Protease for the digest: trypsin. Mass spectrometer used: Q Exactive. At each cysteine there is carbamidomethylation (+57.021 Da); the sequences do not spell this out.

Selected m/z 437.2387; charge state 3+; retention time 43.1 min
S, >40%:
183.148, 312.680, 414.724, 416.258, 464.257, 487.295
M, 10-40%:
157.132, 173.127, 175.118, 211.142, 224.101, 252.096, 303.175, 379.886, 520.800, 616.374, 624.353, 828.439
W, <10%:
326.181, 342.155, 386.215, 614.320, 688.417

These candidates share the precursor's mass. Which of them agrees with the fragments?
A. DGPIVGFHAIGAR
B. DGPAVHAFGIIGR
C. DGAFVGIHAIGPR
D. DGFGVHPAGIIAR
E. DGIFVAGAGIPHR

A.

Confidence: 99%
Fragment ions: 464.257 (y(9)²⁺), 487.295 (y(5)), 312.680 (y(6)²⁺), 414.724 (y(8)²⁺), 183.148 (internal PI-CO), 416.258 (y(4)), 624.353 (y(6)), 175.118 (y(1)), 520.800 (y(10)²⁺), 828.439 (y(8)), 303.175 (y(3)), 379.886 (y(11)³⁺), 252.096 (b(3)-H2O), 211.142 (internal PI), 386.215 (y(7)²⁺), 342.155 (internal GFH)